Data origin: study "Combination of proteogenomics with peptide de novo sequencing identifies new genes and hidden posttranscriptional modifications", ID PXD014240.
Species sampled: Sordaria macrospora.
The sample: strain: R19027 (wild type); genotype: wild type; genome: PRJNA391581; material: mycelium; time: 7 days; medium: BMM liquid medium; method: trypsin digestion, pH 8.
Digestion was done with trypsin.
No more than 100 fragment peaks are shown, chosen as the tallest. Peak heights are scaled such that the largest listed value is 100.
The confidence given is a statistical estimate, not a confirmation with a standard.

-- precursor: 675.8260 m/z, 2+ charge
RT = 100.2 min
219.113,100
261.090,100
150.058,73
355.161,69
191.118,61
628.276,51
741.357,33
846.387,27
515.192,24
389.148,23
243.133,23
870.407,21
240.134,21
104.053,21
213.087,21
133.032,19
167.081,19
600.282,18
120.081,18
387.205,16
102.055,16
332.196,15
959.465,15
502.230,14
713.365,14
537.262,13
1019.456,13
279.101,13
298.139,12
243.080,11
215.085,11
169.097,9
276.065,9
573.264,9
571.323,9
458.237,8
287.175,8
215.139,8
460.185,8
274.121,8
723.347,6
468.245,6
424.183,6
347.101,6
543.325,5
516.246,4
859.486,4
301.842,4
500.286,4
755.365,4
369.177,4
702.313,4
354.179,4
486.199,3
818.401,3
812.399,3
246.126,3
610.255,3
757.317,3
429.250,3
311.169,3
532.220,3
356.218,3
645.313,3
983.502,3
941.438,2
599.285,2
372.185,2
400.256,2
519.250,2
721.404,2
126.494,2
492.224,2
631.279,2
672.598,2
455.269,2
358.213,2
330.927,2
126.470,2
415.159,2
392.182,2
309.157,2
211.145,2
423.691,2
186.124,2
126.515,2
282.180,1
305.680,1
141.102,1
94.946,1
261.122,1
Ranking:
  AFLPAADC(cam)LLEM (prob. 99%)
Mods: carbamidomethylation on C8
Elemental formula: C60H95N13O18S2
Calculated monoisotopic mass: 1349.6359 Da
Cleavages seen: 9 of 11
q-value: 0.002
From protein: Elongation factor 2 (SMACR_00852, A0A8S9A7J5)
Residues: 327-338
Measured neutral mass: 1349.637 Da
Order not shown by the fragments: A1-F2, D7-C8
Labelled peaks: 102.055: immonium E, 104.053: immonium M, 120.081: immonium F, 141.102: PA-CO internal, 150.058: y1, 169.097: PA internal, 191.118: a2, 211.145: LP internal, 215.139: LE-CO internal, 219.113: b2, 240.134: PAA internal, 243.133: LE internal, 246.126: C(cam)L-CO internal, 261.090: y2-H2O, 274.121: C(cam)L internal, 276.065: DC(cam) internal, 279.101: y2, 282.180: LPA internal, 332.196: b3, 347.101: ADC(cam) internal, 355.161: PAAD internal, 356.218: LLE internal, 358.213: FLP internal, 387.205: C(cam)LL internal, 389.148: DC(cam)L internal, 392.182: y3, 429.250: b4, 460.185: ADC(cam)L internal, 500.286: b5, 502.230: DC(cam)LL internal, 515.192: PAADC(cam) internal, 516.246: C(cam)LLE internal, 543.325: a6, 571.323: b6, 628.276: PAADC(cam)L internal, 846.387: b8, 959.465: b9, 1019.456: y9